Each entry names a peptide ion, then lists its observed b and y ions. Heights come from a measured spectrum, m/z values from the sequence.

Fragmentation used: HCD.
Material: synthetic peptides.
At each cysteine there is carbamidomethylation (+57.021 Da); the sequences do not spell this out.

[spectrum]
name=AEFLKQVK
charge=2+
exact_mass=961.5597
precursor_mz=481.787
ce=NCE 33
|ProductMz|I(rel)|annotation|
|---|---|---|
|147.113|38|y1|
|201.087|100|b2|
|246.181|15|y2|
|308.213|7|y5++|
|348.155|38|b3|
|374.240|37|y3|
|381.747|85|y6++|
|446.269|27|y7++|
|461.239|7|b4|
|502.335|83|y4|
|589.334|4|b5|
|615.419|70|y5|
|717.393|17|b6|
|762.487|100|y6|
|816.461|9|b7|
|891.530|10|y7|

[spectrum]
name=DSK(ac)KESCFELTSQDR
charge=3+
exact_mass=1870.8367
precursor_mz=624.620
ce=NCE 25
|ProductMz|I(rel)|annotation|
|---|---|---|
|175.119|5|y1|
|203.066|2|b2|
|290.146|3|y2|
|303.646|7|y5++|
|360.188|8|y6++|
|373.172|8|b3|
|418.204|10|y3|
|439.190|8|b7++|
|498.243|2|y8++|
|505.237|51|y4|
|512.724|13|b8++|
|577.245|50|b9++|
|578.259|4|y9++|
|606.284|100|y5|
|630.309|6|b5|
|633.787|18|b10++|
|684.311|14|b11++|
|717.341|3|b6|
|719.368|69|y6|
|750.343|10|y12++|
|835.396|13|y13++|
|848.411|27|y7|
|877.372|17|b7|
|995.479|12|y8|
|1024.440|8|b8|
|1153.483|25|b9|

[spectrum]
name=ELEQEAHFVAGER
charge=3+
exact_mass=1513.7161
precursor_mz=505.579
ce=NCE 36
|ProductMz|I(rel)|annotation|
|---|---|---|
|175.119|30|y1|
|216.614|1|y4++|
|243.134|9|b2|
|304.162|5|y2|
|361.183|27|y3|
|408.212|48|y7++|
|432.220|79|y4|
|443.730|17|y8++|
|500.235|2|b4|
|508.251|10|y9++|
|531.289|72|y5|
|572.281|5|y10++|
|577.777|1|b10++|
|636.802|10|y11++|
|678.357|100|y6|
|693.344|1|y12++|
|815.416|29|y7|
|886.453|16|y8|
|1015.496|9|y9|

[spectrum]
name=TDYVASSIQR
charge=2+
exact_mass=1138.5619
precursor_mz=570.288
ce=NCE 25
|ProductMz|I(rel)|annotation|
|---|---|---|
|175.119|3|y1|
|217.082|21|b2|
|303.178|3|y2|
|380.145|48|b3|
|416.262|3|y3|
|462.251|8|y8++|
|479.214|13|b4|
|503.294|10|y4|
|550.251|5|b5|
|590.326|37|y5|
|637.283|1|b6|
|661.363|100|y6|
|760.431|34|y7|
|923.495|20|y8|
|1038.521|1|y9|

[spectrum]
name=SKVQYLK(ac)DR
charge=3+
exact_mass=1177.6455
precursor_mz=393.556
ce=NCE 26
|ProductMz|I(rel)|annotation|
|---|---|---|
|175.119|24|y1|
|216.134|6|b2|
|230.629|4|y3++|
|287.171|5|y4++|
|290.146|17|y2|
|303.666|2|b5++|
|315.203|3|b3|
|368.703|3|y5++|
|443.261|10|b4|
|460.251|100|y3|
|546.314|3|y8++|
|573.336|32|y4|
|606.325|18|b5|
|719.409|3|b6|
|736.399|12|y5|

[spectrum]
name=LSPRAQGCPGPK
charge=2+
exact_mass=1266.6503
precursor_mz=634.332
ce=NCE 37
|ProductMz|I(rel)|annotation|
|---|---|---|
|147.113|17|y1|
|201.123|17|b2|
|244.166|100|y2|
|301.187|30|y3|
|398.240|96|y4|
|435.716|2|b8++|
|454.277|9|b4|
|534.274|38|y10++|
|558.270|6|y5|
|577.790|19|y11++|
|615.292|13|y6|
|653.373|11|b6|
|710.394|15|b7|
|743.350|6|y7|
|814.388|23|y8|
|870.425|60|b8|
|967.478|4|b9|
|1024.499|74|b10|
|1067.542|17|y10|
|1154.573|4|y11|

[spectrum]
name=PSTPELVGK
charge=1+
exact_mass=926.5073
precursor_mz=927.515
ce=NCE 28
|ProductMz|I(rel)|annotation|
|---|---|---|
|204.134|5|y2|
|286.140|7|b3|
|303.203|11|y3|
|416.287|23|y4|
|512.235|24|b5|
|625.319|59|b6|
|642.382|100|y6|
|724.388|66|b7|
|743.430|21|y7|
|781.409|10|b8|
|830.462|8|y8|

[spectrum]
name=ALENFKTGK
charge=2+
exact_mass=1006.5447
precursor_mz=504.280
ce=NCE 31
|ProductMz|I(rel)|annotation|
|---|---|---|
|147.113|5|y1|
|185.128|51|b2|
|204.134|9|y2|
|305.182|22|y3|
|314.171|5|b3|
|347.698|4|y6++|
|412.219|15|y7++|
|428.214|2|b4|
|433.277|17|y4|
|468.761|27|y8++|
|575.282|3|b5|
|580.345|21|y5|
|694.388|51|y6|
|804.425|3|b7|
|823.431|100|y7|
|861.446|1|b8|
|936.515|4|y8|

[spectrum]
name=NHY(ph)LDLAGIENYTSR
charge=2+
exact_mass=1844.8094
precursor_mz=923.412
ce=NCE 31
|ProductMz|I(rel)|annotation|
|---|---|---|
|175.119|16|y1|
|252.109|80|b2|
|363.199|9|y3|
|495.139|68|b3|
|526.262|11|y4|
|640.305|15|y5|
|723.250|41|b5|
|769.348|35|y6|
|836.334|12|b6|
|866.391|43|y14++|
|907.371|13|b7|
|939.453|91|y8|
|1010.490|100|y9|
|1123.574|53|y10|
|1238.601|63|y11|
|1351.685|63|y12|
|1594.715|40|y13|

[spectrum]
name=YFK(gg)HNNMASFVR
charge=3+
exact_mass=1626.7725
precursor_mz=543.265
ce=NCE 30
|ProductMz|I(rel)|annotation|
|---|---|---|
|175.119|14|y1|
|274.187|6|y2|
|311.139|8|b2|
|402.693|3|b5++|
|421.256|13|y3|
|459.714|12|b6++|
|508.288|75|y4|
|525.235|9|b7++|
|538.259|26|y9++|
|553.277|3|b3|
|560.753|3|b8++|
|579.325|100|y5|
|659.328|45|y10++|
|690.336|5|b4|
|710.365|19|y6|
|732.862|26|y11++|
|804.379|3|b5|
|824.408|12|y7|
|918.422|4|b6|
|938.451|10|y8|
|1075.510|8|y9|

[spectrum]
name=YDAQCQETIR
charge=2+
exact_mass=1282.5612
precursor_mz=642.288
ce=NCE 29
|ProductMz|I(rel)|annotation|
|---|---|---|
|175.119|12|y1|
|279.098|65|b2|
|288.203|9|y2|
|350.135|20|b3|
|389.251|18|y3|
|467.724|6|y7++|
|503.243|12|y8++|
|518.293|17|y4|
|646.352|27|y5|
|806.383|100|y6|
|934.441|36|y7|
|1005.478|44|y8|
|1120.505|25|y9|